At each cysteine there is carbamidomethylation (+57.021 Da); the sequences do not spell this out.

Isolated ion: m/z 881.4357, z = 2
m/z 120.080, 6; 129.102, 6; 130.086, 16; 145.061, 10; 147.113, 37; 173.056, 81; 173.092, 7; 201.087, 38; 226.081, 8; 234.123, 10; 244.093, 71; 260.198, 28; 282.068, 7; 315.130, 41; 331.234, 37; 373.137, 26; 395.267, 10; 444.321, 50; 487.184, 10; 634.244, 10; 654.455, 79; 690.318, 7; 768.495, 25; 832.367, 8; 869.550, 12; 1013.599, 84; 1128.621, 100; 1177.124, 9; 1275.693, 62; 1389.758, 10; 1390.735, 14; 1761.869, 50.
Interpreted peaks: 120.080: immonium F, 129.102: y1-H2O, 130.086: y1-NH3, 145.061: a1, 147.113: y1, 173.056: b1, 173.092: int(AE-CO), 201.087: int(AE), 226.081: b2-H2O, 244.093: b2, 260.198: y2, 315.130: int(AEN), 331.234: y3, 373.137: b3, 395.267: int(PILA), 444.321: y4, 487.184: b4, 634.244: b5, 654.455: y6, 768.495: y7, 869.550: y8, 1013.599: y10, 1128.621: y11, 1275.693: y12, 1389.758: y13, 1761.869: prec
Possible peptides:
1. (carb)-EAENFDGSTNPILAIK: 0.90
Mods: carbamylation on the N-terminus
Formula: C76H120N20O28
Mass error: -0.7 ppm
Bonds covered: 13 of 15
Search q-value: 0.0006
Protein: Replication protein A subunit (LOC113498438, A0A7E5W1Q7)
Protein positions: 349-364
Protein's organism: Trichoplusia ni
Precursor neutral mass: 1760.857 Da

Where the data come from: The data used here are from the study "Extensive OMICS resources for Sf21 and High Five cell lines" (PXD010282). Species in the dataset: Spodoptera frugiperda and Trichoplusia ni. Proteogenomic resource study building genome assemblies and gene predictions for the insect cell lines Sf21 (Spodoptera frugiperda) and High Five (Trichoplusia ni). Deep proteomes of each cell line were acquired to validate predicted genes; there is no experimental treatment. Conditions of this sample: strain: High Five; material: cells; extract: tryptic peptides, high pH reversed-phase prefractionated; method: MaxQuant Andromeda peak list, HCD FTMS. Enzyme: trypsin. Where isotope peaks gave a fragment's charge, it was converted to its singly charged m/z.